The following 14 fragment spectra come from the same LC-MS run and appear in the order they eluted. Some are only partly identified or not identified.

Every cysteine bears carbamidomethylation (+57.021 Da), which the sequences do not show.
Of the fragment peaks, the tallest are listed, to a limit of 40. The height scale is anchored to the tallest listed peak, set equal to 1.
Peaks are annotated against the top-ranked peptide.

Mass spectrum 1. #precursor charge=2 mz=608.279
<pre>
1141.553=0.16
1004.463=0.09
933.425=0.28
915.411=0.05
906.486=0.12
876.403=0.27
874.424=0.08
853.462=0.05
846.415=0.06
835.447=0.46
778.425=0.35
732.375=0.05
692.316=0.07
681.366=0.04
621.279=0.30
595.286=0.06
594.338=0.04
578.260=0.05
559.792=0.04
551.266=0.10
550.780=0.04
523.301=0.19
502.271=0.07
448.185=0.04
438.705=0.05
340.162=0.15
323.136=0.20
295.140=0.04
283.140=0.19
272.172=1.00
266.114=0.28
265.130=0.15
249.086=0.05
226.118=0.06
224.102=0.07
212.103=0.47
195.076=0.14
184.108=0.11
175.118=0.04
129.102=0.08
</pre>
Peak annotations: {"y1 +R": 175.12, "y2 +P": 272.17, "y5 +PAT[+79.9663]": 621.28, "y6 +A": 692.32, "y8 +PS": 876.40, "y8++": 438.71, "y9 +G": 933.43, "y10 +A": 1004.46, "y11++ +P": 551.27, "b2 +NP": 212.10, "b3 +A": 283.14, "b4 +G": 340.16, "b7 +PSA": 595.29, "y5-H3PO4": 523.30, "y6-H3PO4": 594.34, "y7-H3PO4": 681.37, "y8-H3PO4": 778.43, "y9-H3PO4": 835.45, "y9-H2O": 915.41, "y10-H3PO4": 906.49, "y11-H3PO4++": 502.27, "b2-NH3": 195.08, "b3-H2O": 265.13, "b3-NH3": 266.11, "b4-NH3": 323.14, "b7-NH3": 578.26, "b10-H3PO4": 846.42, "a2": 184.11, "int PAG": 226.12}
Shortlist:
#1 NPAGPSAPAT[+79.9663]PR	secure, 98%
Calculated mass: 1214.5445 Da
Bond coverage: 8 of 11
Order not shown by the fragments: P5-S6, P8-T10

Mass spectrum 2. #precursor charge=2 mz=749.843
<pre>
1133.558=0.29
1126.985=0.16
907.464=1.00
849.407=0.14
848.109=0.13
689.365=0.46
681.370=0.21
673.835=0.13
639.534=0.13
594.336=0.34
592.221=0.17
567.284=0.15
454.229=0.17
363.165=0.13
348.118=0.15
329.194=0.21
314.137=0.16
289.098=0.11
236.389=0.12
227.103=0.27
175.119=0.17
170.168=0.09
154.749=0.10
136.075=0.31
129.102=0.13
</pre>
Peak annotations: {"y1 +R": 175.12, "y3 +PG": 329.19, "y6 +PPA": 594.34, "y7 +S": 681.37, "y9 +PE": 907.46, "y11 +PE": 1133.56, "y11++": 567.28, "b5": 592.22, "b3-H2O": 348.12, "int PE": 227.10, "int PES": 314.14, "imm Y": 136.08}
Shortlist:
#1 YSDPEPESPPAPGR	probable, 90%
Calculated mass: 1497.6736 Da
Bond coverage: 6 of 13
Order not shown by the fragments: Y1-D3, P4-E5, P6-E7, P9-A11, P12-G13

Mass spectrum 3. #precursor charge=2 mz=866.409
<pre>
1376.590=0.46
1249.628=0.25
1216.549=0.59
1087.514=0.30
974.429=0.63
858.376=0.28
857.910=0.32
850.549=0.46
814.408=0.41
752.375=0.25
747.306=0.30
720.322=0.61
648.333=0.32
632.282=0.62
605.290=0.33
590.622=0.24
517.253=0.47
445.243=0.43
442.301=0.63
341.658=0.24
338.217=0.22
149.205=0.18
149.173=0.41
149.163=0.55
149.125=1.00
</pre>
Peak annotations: {"y4": 517.25, "y5 +D": 632.28, "y6 +N[+0.9840]": 747.31, "y8 +NI": 974.43, "y9 +I": 1087.51, "y10 +E": 1216.55, "y11 +C": 1376.59, "b3-H2O": 338.22}
Shortlist:
#1 KNLCEININ[+0.9840]DNMPR	secure, 99%
Calculated mass: 1730.8080 Da
Bond coverage: 7 of 13
Order not shown by the fragments: K1-L3, N7-I8, N11-R14

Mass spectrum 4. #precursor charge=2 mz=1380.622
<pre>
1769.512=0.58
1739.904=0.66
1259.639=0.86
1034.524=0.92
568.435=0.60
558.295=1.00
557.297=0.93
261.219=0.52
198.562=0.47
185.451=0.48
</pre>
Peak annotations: {"y10": 1034.52, "y13 +GPA": 1259.64}
Shortlist:
#1 ELGPCGGEACGPDLSGPAPASGSPYLSR selected as M+1	uncertain, 60%
#2 something else	uncertain, 40%

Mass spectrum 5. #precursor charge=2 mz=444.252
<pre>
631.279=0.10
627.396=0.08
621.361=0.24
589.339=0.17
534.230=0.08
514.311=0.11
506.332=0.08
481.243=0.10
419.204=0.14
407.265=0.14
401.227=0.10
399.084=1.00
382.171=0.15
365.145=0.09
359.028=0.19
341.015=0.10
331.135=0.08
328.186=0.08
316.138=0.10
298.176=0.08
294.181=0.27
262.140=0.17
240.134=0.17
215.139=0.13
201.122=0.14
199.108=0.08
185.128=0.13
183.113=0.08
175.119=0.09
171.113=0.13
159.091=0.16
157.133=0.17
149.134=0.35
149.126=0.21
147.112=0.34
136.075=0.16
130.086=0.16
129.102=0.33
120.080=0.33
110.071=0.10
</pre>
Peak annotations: {"y1 +K": 147.11, "y2 +F": 294.18, "y3 +L": 407.27, "y4 +V": 506.33, "b4": 382.17, "b5 +V": 481.24, "y1-H2O": 129.10, "y1-NH3": 130.09, "b4-NH3": 365.15, "imm F": 120.08}
Shortlist:
#1 NGLD[-18.0106]VLFK	uncertain, 40%
#2 something else	uncertain, 60%

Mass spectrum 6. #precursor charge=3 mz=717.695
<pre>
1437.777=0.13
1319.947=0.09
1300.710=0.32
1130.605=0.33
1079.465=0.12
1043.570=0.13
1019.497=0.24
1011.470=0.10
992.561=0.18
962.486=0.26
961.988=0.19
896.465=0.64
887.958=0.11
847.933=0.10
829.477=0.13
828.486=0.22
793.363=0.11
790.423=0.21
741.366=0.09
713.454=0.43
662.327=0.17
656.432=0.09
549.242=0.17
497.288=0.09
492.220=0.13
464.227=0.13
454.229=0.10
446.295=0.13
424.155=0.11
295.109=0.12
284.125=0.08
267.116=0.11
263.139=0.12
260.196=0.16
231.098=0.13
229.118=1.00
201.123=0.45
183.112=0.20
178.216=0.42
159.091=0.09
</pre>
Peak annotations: {"y2 +LK": 260.20, "y4 +SV": 446.30, "y6 +PL": 656.43, "y7 +G": 713.45, "y8 +D": 828.49, "y10 +SQ": 1043.57, "y11 +S": 1130.61, "y13 +GI": 1300.71, "y14 +H": 1437.78, "y16++ +AA": 790.42, "y17++ +D": 847.93, "y18++ +P": 896.47, "y19++ +M": 961.99, "y20++ +D": 1019.50, "b2 +ID": 229.12, "y18-NH3++": 887.96, "a2": 201.12, "int PDA": 284.13, "int PDAAH": 492.22, "int PDAAHG": 549.24, "y19++ isotope": 962.49}
Shortlist:
#1 IDMPDAAHGISSQDGPLSVLK	secure, 99%
Calculated mass: 2150.0678 Da
Bond coverage: 14 of 20
Order not shown by the fragments: G9-I10, S12-Q13, P16-L17, S18-V19, L20-K21

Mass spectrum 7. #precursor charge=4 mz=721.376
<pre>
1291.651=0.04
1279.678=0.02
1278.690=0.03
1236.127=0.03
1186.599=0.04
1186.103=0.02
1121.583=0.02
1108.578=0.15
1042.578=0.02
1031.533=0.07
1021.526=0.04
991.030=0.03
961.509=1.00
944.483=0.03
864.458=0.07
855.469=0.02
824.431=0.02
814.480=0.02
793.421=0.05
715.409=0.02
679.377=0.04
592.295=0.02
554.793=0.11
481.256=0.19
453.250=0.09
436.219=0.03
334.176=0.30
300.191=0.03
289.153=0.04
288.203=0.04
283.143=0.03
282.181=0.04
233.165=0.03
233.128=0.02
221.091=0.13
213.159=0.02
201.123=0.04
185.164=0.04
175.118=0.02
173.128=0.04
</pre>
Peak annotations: nothing assigned
Shortlist: unidentified

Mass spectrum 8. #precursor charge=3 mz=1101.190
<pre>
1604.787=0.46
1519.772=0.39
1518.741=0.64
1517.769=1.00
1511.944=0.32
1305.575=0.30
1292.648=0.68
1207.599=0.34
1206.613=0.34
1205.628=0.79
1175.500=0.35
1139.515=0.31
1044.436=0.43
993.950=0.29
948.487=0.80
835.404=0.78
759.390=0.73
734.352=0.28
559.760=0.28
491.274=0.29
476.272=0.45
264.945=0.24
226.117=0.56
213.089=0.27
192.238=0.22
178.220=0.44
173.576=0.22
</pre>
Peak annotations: {"y4": 476.27, "y6 +EE": 734.35, "y7 +T": 835.40, "y8 +L": 948.49, "y11 +GSI": 1205.63, "y12 +S": 1292.65, "y14 +PQ": 1517.77, "y14++": 759.39, "y15 +S": 1604.79, "int PQ": 226.12}
Shortlist:
#1 ELAGTM[+15.9949]DGEGTLFQTESPQSGSILTEETEVK selected as M+1	probable, 90%
Calculated mass: 3299.5239 Da
Bond coverage: 8 of 30
Order not shown by the fragments: E1-E16, P18-Q19, G21-I23, T28-K31

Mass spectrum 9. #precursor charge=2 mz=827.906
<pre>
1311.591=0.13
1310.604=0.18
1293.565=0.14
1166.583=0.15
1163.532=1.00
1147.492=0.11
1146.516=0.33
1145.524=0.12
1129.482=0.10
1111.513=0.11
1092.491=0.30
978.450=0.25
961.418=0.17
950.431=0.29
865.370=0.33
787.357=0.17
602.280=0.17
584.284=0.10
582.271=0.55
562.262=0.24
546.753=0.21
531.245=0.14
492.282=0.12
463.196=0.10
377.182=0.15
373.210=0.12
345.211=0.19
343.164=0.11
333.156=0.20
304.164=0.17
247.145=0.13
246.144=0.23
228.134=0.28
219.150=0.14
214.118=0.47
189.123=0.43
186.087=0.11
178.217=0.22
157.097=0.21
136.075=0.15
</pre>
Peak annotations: {"y2 +AV": 189.12, "y3 +G": 246.14, "y4 +V": 345.21, "y5 +F": 492.28, "b2 +VN": 214.12, "b3 +Y": 377.18, "b5 +GQ": 562.26, "b8 +STD": 865.37, "b9 +I": 978.45, "b10 +N": 1092.49, "b11 +A": 1163.53, "b12 +F": 1310.60, "y3-H2O": 228.13, "b9-NH3": 961.42, "b11-H2O": 1145.52, "b11-NH3": 1146.52, "b12-NH3": 1293.57, "int VG": 157.10, "int GQ": 186.09, "int FV-CO": 219.15, "int FV": 247.15, "int FVG": 304.16, "int NAF": 333.16, "int NYGQ": 463.20, "imm Y": 136.08}
Shortlist:
#1 VNYGQSTDINAFVGAV	secure, 99%
Calculated mass: 1653.7999 Da
Bond coverage: 10 of 15
Order not shown by the fragments: V1-N2, G4-Q5, S6-D8, A15-V16

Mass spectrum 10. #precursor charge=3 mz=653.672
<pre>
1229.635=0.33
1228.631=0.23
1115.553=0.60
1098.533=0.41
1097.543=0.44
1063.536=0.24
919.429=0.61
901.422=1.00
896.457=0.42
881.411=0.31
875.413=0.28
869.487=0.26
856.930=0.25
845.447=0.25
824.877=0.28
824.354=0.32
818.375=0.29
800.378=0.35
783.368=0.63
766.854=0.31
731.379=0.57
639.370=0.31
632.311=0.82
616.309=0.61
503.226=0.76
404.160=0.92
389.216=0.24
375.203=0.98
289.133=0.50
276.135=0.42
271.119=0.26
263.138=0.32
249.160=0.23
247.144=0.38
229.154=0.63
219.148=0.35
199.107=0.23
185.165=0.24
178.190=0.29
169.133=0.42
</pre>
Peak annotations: {"y2 +PI": 229.15, "y5 +CKD": 632.31, "y6 +V": 731.38, "b7": 818.38, "b8 +T": 919.43, "b10 +PV": 1115.55, "b11 +L": 1228.63, "b7-H2O": 800.38, "b8-H2O": 901.42, "b10-H2O": 1097.54, "b15-H2O++": 856.93, "int CKD": 404.16, "int VCKD": 503.23, "b11 isotope": 1229.64}
Shortlist:
#1 EGISFHFTPVLVCKDPI	probable, 90%
Calculated mass: 1957.9972 Da
Bond coverage: 6 of 16
Order not shown by the fragments: E1-F7, P9-V10, C13-D15, P16-I17

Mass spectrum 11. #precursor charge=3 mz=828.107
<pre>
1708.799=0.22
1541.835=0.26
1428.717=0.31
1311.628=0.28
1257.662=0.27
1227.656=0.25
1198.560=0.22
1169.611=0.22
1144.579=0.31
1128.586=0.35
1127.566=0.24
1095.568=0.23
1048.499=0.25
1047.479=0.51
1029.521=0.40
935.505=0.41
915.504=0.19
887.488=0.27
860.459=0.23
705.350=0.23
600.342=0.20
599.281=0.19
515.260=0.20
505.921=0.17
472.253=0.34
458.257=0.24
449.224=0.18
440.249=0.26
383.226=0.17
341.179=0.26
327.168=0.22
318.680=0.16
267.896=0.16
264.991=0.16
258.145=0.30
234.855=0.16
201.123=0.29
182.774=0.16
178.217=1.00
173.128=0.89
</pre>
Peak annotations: {"y4": 472.25, "y5 +K": 600.34, "y8 +PHT": 935.51, "y10 +FS": 1169.61, "y13 +TSA": 1428.72, "b2 +SL": 201.12, "b5 +TGV": 458.26, "b4-H2O": 341.18, "b5-H2O": 440.25, "a2": 173.13, "int TGV": 258.15}
Shortlist:
#1 SLTGVVNAQALTSAFSPHTKPWIG	probable, 90%
Calculated mass: 2481.3016 Da
Bond coverage: 7 of 23
Order not shown by the fragments: S1-L2, T3-V5, V6-L11, T12-A14, F15-S16, P17-T19, P21-G24

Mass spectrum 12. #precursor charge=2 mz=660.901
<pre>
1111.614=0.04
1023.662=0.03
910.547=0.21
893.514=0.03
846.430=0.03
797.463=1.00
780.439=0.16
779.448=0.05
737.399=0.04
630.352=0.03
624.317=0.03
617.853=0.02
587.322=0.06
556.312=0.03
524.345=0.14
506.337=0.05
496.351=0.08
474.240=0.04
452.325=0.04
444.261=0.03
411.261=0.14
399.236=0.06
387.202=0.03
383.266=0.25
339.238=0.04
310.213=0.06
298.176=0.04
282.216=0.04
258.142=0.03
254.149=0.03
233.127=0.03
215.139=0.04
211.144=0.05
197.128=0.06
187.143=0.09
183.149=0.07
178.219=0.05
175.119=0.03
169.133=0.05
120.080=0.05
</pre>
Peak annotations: {"y1 +R": 175.12, "y4 +ANN": 474.24, "y5 +L": 587.32, "y7 +PL": 797.46, "y7++": 399.24, "y8 +L": 910.55, "b2 +TL": 215.14, "b3 +T[-18.0106]": 298.18, "b4 +L": 411.26, "b5 +L": 524.35, "y7-NH3": 780.44, "y8-NH3": 893.51, "b2-H2O": 197.13, "b5-H2O": 506.34, "a2": 187.14, "a4": 383.27, "a5": 496.35, "int LP-CO": 183.15, "int LP": 211.14, "int LT[-18.0106]L": 310.21}
Shortlist:
#1 TLT[-18.0106]LLPLLANNR	favoured, 75%
#2 T[-18.0106]LTLLPLLANNR	outside chance, 10%
#3 something else	outside chance, 15%
The peaks do not settle the modification site.

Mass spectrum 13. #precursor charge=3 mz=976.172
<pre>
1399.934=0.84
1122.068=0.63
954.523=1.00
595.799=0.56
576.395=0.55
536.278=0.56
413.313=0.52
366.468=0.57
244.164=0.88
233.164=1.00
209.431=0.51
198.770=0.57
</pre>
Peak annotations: {"y2 +PK": 244.16, "y10": 954.52, "y22++": 1122.07, "b5": 536.28, "a2": 233.16}
Shortlist:
#1 FLFAGFPGTFSLQDKESVPSASPTGIPK selected as M+1	uncertain, 60%
#2 something else	uncertain, 40%

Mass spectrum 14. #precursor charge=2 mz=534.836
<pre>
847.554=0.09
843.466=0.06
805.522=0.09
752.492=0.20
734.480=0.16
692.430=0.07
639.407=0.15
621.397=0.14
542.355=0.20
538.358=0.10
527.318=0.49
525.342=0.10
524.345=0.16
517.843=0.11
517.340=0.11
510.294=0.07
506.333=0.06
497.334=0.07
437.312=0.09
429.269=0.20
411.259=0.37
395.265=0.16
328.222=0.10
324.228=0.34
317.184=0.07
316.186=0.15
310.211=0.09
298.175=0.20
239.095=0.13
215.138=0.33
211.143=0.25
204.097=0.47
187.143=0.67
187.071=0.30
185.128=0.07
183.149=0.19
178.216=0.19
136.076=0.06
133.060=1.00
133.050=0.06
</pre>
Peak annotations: {"y1 +N": 133.06, "y2 +A": 204.10, "y3 +L": 317.18, "y5 +PL": 527.32, "b2 +TL": 215.14, "b3 +T": 316.19, "b4 +L": 429.27, "b5 +L": 542.36, "b6 +P": 639.41, "b7 +L": 752.49, "y2-NH3": 187.07, "y5-NH3": 510.29, "b3-H2O": 298.18, "b4-H2O": 411.26, "b5-H2O": 524.35, "b6-H2O": 621.40, "b7-H2O": 734.48, "a2": 187.14, "int LP-CO": 183.15, "int LA": 185.13, "int LP": 211.14, "int LTL-H2O": 310.21, "int LLP": 324.23, "int LTL": 328.22, "int PLLA": 395.27, "int LLPL": 437.31}
Shortlist:
#1 TLTLLPLLAN	secure, 99%
Calculated mass: 1067.6590 Da
Bond coverage: 8 of 9
Order not shown by the fragments: T1-L2

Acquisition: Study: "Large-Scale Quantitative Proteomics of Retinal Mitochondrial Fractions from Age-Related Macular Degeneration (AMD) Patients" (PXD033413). Taxonomy: Homo sapiens. Proteolysis was carried out with trypsin. Measured on Orbitrap Fusion Lumos.